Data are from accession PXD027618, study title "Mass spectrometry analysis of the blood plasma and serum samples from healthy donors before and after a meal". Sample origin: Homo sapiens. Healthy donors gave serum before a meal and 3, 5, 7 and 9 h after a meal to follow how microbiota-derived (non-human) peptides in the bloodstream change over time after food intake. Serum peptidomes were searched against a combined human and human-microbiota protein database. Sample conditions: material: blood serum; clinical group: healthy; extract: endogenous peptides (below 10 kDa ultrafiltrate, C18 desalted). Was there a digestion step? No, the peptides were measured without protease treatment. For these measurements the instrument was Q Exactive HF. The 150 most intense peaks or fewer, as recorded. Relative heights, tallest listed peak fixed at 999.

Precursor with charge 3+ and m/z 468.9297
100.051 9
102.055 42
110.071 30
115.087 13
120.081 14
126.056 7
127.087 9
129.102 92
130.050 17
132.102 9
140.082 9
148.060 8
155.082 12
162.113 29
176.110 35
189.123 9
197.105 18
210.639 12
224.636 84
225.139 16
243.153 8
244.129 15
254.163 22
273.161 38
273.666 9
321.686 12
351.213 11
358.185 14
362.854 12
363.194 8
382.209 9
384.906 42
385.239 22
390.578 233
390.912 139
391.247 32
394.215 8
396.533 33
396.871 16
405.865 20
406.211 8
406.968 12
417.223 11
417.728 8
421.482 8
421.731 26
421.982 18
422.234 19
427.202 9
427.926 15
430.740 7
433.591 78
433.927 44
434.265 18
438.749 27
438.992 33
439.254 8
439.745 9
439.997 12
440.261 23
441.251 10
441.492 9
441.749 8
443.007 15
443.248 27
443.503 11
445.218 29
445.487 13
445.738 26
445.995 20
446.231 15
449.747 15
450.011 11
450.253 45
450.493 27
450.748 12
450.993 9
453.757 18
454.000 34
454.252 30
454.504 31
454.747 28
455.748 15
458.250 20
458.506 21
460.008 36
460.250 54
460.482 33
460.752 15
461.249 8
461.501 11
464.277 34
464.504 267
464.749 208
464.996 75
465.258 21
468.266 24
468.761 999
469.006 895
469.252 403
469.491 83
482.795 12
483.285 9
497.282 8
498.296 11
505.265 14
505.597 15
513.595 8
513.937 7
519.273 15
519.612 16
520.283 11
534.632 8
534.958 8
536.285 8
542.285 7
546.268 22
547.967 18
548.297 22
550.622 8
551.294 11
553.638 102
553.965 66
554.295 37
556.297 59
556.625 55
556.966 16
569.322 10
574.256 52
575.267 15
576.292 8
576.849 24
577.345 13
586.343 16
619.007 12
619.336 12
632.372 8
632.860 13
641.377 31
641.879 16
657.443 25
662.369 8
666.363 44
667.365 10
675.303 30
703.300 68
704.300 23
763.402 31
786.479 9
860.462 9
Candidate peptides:
1. RPPPPPPPEPARP (90%)
PTMs: none | Elemental formula: C65H101N19O16 | Calculated monoisotopic mass: 1403.7674 Da | Backbone bonds with an ion: 7 of 12 | Protein match: Latent-transforming growth factor beta-binding protein 1 (LTBP1, Q14766) | Protein's organism: Homo sapiens
Peaks accounted for: 224.636 b4++; 666.363 y6; 102.055 Imm-E; 273.161 b5++; 176.110 b3++; 763.402 y7; 421.731 y8-H2O++; 440.261 y4; 254.163 b2; 422.234 y8-H2O++ iso1; 225.139 b4++ iso1; 519.273 y10-NH3++; 321.686 b6++; 551.294 y5-H2O; 351.213 b3; 667.365 y6 iso1; 860.462 y8; 273.666 b5++ iso1; 382.209 y7++; 430.740 y8++